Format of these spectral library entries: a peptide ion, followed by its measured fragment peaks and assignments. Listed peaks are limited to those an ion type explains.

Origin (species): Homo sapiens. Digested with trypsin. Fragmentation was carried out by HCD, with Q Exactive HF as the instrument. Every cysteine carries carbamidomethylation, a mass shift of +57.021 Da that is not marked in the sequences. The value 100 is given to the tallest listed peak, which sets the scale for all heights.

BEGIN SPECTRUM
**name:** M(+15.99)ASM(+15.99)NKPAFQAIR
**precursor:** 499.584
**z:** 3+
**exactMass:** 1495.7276
[120.081,48.2] = Imm-F
[175.119,54.6] = y1
[191.085,23.3] = a2
[219.080,14.4] = b2
[288.204,14.1] = y2
[359.241,14.2] = y3
[401.731,17.2] = y7^2
[634.367,18.7] = y5
[639.835,11.2] = y11^2
[802.458,100.0] = y7
END SPECTRUM
Reliability: 99%

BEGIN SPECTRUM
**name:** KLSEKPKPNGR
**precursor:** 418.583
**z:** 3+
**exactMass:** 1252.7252
[102.055,8.1] = Imm-E
[112.087,9.9] = Imm-R-17
[158.093,24.4] = y1-17
[175.119,100.0] = y1
[398.742,8.9] = y7^2
[412.908,19.7] = parent-17^3
[443.237,28.2] = y4
[506.782,31.6] = y9^2
[563.323,43.0] = y10^2
[668.384,47.5] = y6
END SPECTRUM
Reliability: 99%

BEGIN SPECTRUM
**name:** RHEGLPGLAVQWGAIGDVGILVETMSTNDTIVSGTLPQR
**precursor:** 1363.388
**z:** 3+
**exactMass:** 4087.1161
[294.168,10.2] = b2
[400.230,62.3] = y3
[423.209,9.5] = b3
[513.321,11.8] = y4
[593.315,67.8] = b5
[671.384,24.6] = y6
[701.374,24.6] = b13^2
[736.890,31.1] = b14^2
[758.415,66.0] = y7
[793.437,21.2] = b15^2
[857.485,53.8] = y8
[860.476,24.5] = b8
[879.457,42.3] = b17^2
[928.998,25.6] = b18^2
[931.516,22.0] = b9
[957.504,69.2] = b19^2
[970.572,18.0] = y9
[1002.584,9.8] = a10
[1014.045,51.8] = b20^2
[1030.581,44.8] = b10
[1070.587,57.1] = b21^2
[1071.606,53.7] = y10
[1120.129,28.7] = b22^2
[1158.640,52.5] = b11
[1184.661,25.0] = b23^2
[1186.641,18.2] = y11
[1226.166,17.4] = b24-18^2
[1235.154,13.5] = b24^2
[1291.662,10.4] = b25-18^2
[1300.691,44.3] = y12
[1335.709,9.5] = b26-17^2
[1344.720,38.8] = b12
[1401.738,64.0] = b13
[1471.733,11.8] = y14-17
[1472.787,28.1] = b14
[1488.769,100.0] = y14
[1557.859,10.6] = a15
[1585.858,35.3] = b15
[1619.816,49.3] = y15
[1720.854,67.4] = y16
[1757.906,32.6] = b17
[1832.883,15.1] = y17-17
[1849.914,86.0] = y17
[1856.985,18.8] = b18
[1914.002,9.4] = b19
[1948.980,54.1] = y18
[2027.096,18.9] = b20
[2062.049,50.5] = y19
[2232.182,25.4] = y21
[2503.300,16.5] = y24
END SPECTRUM
Reliability: 99%